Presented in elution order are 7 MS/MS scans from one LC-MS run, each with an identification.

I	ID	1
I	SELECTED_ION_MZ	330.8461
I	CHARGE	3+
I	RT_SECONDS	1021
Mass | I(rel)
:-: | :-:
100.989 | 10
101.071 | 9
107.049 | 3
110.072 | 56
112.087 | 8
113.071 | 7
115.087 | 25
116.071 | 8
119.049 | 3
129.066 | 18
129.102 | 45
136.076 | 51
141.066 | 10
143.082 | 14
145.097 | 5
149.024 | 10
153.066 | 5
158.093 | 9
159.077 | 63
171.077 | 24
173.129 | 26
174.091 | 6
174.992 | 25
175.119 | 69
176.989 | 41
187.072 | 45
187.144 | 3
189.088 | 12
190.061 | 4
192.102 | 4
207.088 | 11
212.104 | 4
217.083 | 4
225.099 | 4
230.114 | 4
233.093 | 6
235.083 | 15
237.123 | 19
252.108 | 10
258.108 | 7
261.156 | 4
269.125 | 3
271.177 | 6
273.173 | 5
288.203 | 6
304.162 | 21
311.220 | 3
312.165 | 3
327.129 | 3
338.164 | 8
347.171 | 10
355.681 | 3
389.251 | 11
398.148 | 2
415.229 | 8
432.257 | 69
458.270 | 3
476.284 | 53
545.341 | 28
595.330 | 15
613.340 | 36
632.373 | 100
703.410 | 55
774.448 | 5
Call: TDAASLKER (prob. 0.99)
Cleavages seen: 7 of 8
Observed mass: 989.516 Da
Assigned peaks:
112.087 R-NH3 immonium
158.093 y1-NH3
175.119 y1
189.088 a2
212.104 AAS-H2O internal
217.083 b2
230.114 AAS internal
258.108 DAA internal
273.173 y4++
304.162 y2
415.229 y3-NH3
432.257 y3
545.341 y4
632.373 y5
703.410 y6
774.448 y7

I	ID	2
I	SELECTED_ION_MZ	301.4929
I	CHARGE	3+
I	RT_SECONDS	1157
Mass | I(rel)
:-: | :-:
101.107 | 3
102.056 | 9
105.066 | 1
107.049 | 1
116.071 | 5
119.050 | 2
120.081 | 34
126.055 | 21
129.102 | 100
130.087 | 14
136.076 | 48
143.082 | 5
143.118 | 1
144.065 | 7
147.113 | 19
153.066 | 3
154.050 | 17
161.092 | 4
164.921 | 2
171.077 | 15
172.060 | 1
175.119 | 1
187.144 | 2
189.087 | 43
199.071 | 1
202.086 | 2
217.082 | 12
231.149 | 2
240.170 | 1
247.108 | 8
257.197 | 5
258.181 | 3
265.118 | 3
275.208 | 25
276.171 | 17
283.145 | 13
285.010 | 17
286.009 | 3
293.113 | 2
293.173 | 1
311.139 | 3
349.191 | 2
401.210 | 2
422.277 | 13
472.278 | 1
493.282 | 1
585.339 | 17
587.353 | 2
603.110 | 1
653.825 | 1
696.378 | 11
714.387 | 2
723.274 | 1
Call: TSEYFKK (prob. 0.99)
Cleavages seen: 6 of 6
Observed mass: 901.457 Da
Assigned peaks:
101.107 K immonium
102.056 E immonium
120.081 F immonium
129.102 y1-H2O
130.087 y1-NH3
136.076 Y immonium
147.113 y1
161.092 a2
171.077 b2-H2O
189.087 b2
199.071 SE-H2O internal
217.082 SE internal
257.197 y2-H2O
258.181 y2-NH3
265.118 EY-CO internal
275.208 y2
276.171 FK internal
283.145 YF-CO internal
293.113 EY internal
293.173 y4++
311.139 YF internal
401.210 y6++
422.277 y3
585.339 y4
696.378 y5-H2O
714.387 y5

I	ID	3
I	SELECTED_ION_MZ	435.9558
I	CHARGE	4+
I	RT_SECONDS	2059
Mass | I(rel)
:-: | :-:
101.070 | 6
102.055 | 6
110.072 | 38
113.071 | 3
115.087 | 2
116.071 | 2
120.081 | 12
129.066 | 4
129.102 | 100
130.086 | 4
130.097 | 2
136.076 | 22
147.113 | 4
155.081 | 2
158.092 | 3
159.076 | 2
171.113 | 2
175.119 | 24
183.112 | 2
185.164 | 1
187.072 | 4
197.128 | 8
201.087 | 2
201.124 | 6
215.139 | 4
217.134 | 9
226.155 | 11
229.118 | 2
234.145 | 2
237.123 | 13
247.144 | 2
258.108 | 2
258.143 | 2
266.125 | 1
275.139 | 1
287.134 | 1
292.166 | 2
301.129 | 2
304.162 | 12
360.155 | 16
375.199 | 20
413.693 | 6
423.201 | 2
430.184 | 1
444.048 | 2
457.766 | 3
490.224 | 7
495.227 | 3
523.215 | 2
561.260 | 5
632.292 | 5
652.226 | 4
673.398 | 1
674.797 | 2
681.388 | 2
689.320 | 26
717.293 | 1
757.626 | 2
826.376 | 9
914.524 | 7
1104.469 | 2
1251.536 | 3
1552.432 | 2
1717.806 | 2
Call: TYKPFDYHGAADAER (prob. 0.99)
Cleavages seen: 12 of 14
Observed mass: 1739.794 Da
Assigned peaks:
101.070 GA-CO internal
102.055 E immonium
110.072 H immonium
120.081 F immonium
129.066 GA internal
136.076 Y immonium
158.092 y1-NH3
159.076 AD-CO internal
175.119 y1
187.072 AD internal
201.087 AE internal
226.155 KP internal
237.123 a2
258.108 AAD internal
266.125 HGA internal
287.134 y2-NH3
292.166 YK internal
301.129 YH internal
304.162 y2
360.155 PFD internal
375.199 y3
413.693 y8++
490.224 y4
495.227 y9++
523.215 PFDY internal
561.260 y5
632.292 y6
674.797 y12++
689.320 y7
717.293 PFDYHG internal
826.376 y8
1104.469 y10
1251.536 y11

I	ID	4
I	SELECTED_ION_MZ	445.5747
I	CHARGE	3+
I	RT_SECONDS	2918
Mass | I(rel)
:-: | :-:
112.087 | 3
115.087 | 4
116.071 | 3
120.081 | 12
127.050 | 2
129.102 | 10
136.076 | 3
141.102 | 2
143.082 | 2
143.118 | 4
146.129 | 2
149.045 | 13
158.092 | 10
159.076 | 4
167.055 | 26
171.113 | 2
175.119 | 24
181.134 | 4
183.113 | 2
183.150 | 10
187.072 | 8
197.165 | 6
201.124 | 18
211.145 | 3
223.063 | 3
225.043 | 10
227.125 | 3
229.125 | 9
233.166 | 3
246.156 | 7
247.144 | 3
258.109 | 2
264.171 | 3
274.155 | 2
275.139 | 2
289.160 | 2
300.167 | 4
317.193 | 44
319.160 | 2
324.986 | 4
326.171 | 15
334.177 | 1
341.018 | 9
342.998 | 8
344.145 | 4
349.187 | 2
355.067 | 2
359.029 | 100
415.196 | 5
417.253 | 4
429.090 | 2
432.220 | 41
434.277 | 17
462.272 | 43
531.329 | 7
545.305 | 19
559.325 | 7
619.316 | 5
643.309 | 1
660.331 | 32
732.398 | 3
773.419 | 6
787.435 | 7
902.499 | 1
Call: GDFIGLISDNRK (prob. 0.90)
Cleavages seen: 4 of 11
Observed mass: 1333.702 Da
Assigned peaks:
112.087 R-NH3 immonium
120.081 F immonium
129.102 y1-H2O
415.196 b4-H2O
417.253 y3
619.316 y5
732.398 y6
902.499 y8
Probably co-isolated: KYGIPLDIDAAR (3+), giving y1 175.119, y2 246.156, y3 317.193, b3 349.187, y4 432.220, b4 462.272, y5 545.305, b5 559.325, y6 660.331, y7 773.419, b7 787.435

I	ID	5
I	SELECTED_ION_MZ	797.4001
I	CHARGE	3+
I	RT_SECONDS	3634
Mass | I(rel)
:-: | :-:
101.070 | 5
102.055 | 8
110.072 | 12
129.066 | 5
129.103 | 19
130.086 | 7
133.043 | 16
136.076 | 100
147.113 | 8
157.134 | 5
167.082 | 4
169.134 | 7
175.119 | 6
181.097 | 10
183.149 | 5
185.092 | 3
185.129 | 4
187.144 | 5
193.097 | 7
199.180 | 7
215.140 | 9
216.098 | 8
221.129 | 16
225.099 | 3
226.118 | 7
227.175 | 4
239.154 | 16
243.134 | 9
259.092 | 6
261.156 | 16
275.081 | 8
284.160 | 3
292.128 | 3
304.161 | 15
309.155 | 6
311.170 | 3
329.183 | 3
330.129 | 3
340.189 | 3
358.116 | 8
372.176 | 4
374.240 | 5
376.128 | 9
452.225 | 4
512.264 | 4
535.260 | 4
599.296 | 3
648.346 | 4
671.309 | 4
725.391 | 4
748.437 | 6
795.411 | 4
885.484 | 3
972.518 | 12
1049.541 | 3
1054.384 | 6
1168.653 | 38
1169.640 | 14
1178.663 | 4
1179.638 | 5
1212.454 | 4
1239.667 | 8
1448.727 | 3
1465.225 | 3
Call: AGYC[Carbamidomethyl]NTLLEEAPVSHNLFLNK (prob. 0.99)
Cleavages seen: 10 of 20
Observed mass: 2389.178 Da
Assigned peaks:
101.070 a2
102.055 E immonium
110.072 H immonium
129.066 b2
129.103 y1-H2O
130.086 y1-NH3
133.043 C(cam) immonium
136.076 Y immonium
147.113 y1
187.144 TL-CO internal
199.180 LL-CO internal
215.140 TL internal
216.098 NT internal
225.099 SH internal
227.175 LL internal
243.134 LE internal
259.092 EE internal
261.156 y2
275.081 C[Carbamidomethyl]N internal
284.160 PVS internal
292.128 b3
311.170 NTL-H2O internal
329.183 NTL internal
330.129 EEA internal
358.116 C[Carbamidomethyl]NT-H2O internal
372.176 LEE internal
374.240 y3
376.128 C[Carbamidomethyl]NT internal
452.225 SHNL internal
512.264 HNLF internal
535.260 PVSHN internal
648.346 PVSHNL internal
748.437 y6
885.484 y7
972.518 y8
1168.653 y10
1239.667 y11

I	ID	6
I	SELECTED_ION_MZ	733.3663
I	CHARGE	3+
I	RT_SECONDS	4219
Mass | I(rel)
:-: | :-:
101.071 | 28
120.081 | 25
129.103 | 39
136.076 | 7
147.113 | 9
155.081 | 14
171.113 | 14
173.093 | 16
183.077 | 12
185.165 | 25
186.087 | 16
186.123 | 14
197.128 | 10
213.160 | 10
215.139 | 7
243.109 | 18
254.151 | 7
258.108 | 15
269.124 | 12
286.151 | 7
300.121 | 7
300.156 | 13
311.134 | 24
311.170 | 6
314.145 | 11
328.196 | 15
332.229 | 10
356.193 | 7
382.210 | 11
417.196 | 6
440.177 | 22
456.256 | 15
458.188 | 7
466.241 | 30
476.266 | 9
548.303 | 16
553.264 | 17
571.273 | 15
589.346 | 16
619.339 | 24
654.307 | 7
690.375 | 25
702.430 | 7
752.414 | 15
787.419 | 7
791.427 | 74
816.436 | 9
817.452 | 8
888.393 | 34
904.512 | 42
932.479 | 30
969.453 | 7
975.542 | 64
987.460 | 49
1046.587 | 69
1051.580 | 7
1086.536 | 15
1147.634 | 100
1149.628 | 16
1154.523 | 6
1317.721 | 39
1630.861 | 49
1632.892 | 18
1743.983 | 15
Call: KIEYDFENNIDDIIVMAR (prob. 0.90)
Cleavages seen: 5 of 17
Observed mass: 2197.077 Da
Assigned peaks:
120.081 F immonium
136.076 Y immonium
476.266 y4
589.346 y5
702.430 y6
817.452 y7
932.479 y8
Probably co-isolated: EAQELTTDVVVIGAGGAGLTAAITAASEGKK (4+), giving y1 147.113, y3 332.229, b4 458.188, y5 548.303, b5 571.273, y6 619.339, y7 690.375, y8 791.427, b8 888.393, y10 975.542, b9 987.460, y19 1630.861

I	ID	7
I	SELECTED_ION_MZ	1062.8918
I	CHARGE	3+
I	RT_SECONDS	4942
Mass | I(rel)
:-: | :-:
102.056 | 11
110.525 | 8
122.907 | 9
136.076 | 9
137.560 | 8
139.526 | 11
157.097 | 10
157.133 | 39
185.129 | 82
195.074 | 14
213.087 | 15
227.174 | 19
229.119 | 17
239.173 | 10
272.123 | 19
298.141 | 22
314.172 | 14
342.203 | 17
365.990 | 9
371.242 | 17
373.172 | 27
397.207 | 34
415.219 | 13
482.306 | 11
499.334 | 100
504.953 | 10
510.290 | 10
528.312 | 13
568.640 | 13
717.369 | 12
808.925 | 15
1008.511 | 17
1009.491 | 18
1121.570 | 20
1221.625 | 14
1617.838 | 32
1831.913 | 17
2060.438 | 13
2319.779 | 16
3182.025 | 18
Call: ALETLTGVDIIIDDTPEAVVISC[Carbamidomethyl]FDPVRK (prob. 0.90)
Cleavages seen: 8 of 28
Observed mass: 3185.654 Da
Assigned peaks:
102.056 E immonium
157.097 GV internal
157.133 a2
185.129 b2
213.087 DP internal
227.174 II internal
229.119 DI internal
272.123 GVD internal
298.141 PEA internal
314.172 b3
342.203 DII internal
373.172 TGVD internal
397.207 b4-H2O
415.219 b4
482.306 y4-NH3
499.334 y4
510.290 b5-H2O
528.312 b5
808.925 y14++
1008.511 y8
1121.570 y9

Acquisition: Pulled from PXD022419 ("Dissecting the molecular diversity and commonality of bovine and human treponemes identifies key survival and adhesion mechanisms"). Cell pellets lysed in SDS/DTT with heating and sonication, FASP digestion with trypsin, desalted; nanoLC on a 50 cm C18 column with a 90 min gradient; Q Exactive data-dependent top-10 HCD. Conditions of this sample: material: cell pellet. Digested with trypsin. The instrument used was Q Exactive.